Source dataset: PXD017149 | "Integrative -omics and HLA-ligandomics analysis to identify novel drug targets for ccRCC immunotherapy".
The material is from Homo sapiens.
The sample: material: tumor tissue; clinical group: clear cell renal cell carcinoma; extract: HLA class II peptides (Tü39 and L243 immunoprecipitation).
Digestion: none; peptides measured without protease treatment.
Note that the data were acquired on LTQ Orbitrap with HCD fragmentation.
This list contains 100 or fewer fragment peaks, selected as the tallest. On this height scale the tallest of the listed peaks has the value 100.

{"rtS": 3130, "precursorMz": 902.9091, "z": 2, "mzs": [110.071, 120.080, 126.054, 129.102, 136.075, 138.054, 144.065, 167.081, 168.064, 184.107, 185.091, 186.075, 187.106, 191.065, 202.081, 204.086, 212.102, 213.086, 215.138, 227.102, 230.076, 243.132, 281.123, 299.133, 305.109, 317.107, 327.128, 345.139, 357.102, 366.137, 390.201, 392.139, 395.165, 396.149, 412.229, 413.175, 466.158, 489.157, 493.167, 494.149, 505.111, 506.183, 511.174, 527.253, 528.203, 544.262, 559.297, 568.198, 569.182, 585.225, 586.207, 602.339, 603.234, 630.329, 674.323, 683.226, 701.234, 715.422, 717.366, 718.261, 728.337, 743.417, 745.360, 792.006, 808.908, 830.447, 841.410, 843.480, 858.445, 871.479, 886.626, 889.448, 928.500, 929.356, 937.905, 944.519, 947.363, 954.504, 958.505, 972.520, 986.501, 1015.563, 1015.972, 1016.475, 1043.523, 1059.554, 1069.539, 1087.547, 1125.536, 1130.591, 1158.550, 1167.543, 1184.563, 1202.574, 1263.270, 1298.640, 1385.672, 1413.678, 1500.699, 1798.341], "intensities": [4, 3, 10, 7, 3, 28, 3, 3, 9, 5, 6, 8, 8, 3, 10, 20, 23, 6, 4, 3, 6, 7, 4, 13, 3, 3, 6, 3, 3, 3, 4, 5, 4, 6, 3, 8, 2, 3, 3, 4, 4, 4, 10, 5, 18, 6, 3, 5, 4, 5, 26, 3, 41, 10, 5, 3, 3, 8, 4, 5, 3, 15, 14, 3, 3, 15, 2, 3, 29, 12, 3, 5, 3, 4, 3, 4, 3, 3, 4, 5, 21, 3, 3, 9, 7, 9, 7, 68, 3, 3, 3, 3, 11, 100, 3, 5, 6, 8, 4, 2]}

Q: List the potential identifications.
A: DPTGRFAIQTDPNSNDG
Match confidence: 0.99

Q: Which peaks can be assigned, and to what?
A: {"imm F": 120.08, "internal PN-CO": 184.11, "a2": 185.09, "y2": 191.07, "internal NS": 202.08, "internal PN": 212.10, "b2": 213.09, "internal ND": 230.08, "internal PNS-H2O": 281.12, "internal PNS": 299.13, "y3": 305.11, "internal SND": 317.11, "internal DPN": 327.13, "internal QTD": 345.14, "y4": 392.14, "internal PTGR": 412.23, "internal PNSN": 413.18, "y5-NH3": 489.16, "y5": 506.18, "b5": 527.25, "internal PNSND": 528.20, "internal PTGRF": 559.30, "y6-H2O": 585.23, "y6-NH3": 586.21, "y6": 603.23, "internal PTGRFA": 630.33, "b6": 674.32, "y7-NH3": 701.23, "a7": 717.37, "y7": 718.26, "b7-NH3": 728.34, "b7": 745.36, "a8": 830.45, "b8-NH3": 841.41, "b8": 858.45, "y9-H2O": 929.36, "y9": 947.36, "a9": 958.51, "b9": 986.50, "a10": 1059.55, "b10-H2O": 1069.54, "b10": 1087.55, "b11-H2O": 1184.56, "b11": 1202.57, "a13": 1385.67, "b13": 1413.68, "b14": 1500.70}